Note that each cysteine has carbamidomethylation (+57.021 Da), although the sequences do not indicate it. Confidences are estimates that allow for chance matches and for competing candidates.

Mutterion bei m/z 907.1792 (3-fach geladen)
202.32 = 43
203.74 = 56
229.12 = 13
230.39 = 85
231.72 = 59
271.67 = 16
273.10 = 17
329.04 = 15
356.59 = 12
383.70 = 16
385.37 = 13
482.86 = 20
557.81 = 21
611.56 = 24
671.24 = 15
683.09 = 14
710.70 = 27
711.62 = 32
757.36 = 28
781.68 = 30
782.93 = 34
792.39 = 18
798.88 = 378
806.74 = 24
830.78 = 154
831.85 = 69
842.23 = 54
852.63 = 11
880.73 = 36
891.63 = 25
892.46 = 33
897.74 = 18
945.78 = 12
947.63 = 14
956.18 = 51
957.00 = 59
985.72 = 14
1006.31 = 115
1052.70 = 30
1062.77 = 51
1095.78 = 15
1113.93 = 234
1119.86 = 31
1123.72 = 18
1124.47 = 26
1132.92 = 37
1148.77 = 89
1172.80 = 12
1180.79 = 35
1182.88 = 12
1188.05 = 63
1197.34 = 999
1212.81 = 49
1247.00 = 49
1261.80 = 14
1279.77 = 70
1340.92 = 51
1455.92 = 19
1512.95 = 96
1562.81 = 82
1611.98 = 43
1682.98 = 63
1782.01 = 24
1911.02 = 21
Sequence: DIVPGDIVEVAVGDKVPADIRITSIK [98%]
PTMs: none; Formula: C121H207N31O39; Theoretical neutral mass: 2718.5167 Da; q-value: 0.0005; Source protein: Calcium-transporting ATPase (ATP2A2, A0ABM5F2E0); Precursor neutral mass: 2718.516 Da
Explained peaks:
m/z 1113.93: y10
m/z 830.78: y7
m/z 1512.95: y14
m/z 831.85: y7 iso1
m/z 1682.98: y16
m/z 842.23: y16²⁺
m/z 1340.92: y12
m/z 956.18: y18²⁺
m/z 1212.81: y11
m/z 1611.98: y15
m/z 1119.86: y21²⁺
m/z 891.63: y17²⁺
m/z 1782.01: y17
m/z 806.74: y15²⁺
m/z 1911.02: y18
m/z 1455.92: y13

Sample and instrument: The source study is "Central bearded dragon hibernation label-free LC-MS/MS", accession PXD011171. The sample analysed here came from Pogona vitticeps. The proteins had been digested by trypsin. The experiment used Orbitrap Fusion Lumos as its mass spectrometer. Expect fragment mass errors of up to 0.5 m/z.